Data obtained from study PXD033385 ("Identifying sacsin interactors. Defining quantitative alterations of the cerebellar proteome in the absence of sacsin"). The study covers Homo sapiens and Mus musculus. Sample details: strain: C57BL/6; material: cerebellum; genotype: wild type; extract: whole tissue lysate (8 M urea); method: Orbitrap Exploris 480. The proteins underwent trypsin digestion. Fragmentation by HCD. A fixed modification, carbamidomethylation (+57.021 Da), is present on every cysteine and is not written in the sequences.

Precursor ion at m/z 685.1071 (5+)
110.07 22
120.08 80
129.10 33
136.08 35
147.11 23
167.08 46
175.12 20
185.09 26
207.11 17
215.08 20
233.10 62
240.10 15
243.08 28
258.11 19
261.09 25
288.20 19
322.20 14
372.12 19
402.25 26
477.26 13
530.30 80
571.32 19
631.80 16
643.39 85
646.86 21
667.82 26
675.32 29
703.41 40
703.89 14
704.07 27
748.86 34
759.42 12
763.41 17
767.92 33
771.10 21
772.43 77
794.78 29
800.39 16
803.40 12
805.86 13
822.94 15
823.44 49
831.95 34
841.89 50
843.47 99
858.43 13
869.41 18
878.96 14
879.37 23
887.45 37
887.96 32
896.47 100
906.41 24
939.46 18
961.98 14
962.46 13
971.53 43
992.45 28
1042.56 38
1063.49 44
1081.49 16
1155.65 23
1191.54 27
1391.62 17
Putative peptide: RAFVHW[Dioxidation]YVGEGM[Oxidation]EEGEFSEAREDMAALEK
Reliability: 0.30
Interpreted peaks:
mz,ion
147.11,y1
906.41,y8
631.80,y11²⁺
675.32,y12²⁺
748.86,y13²⁺
841.89,y15²⁺
667.82,b11²⁺
805.86,b13²⁺
129.10,y1-H2O
110.07,immonium H
120.08,immonium F
136.08,immonium Y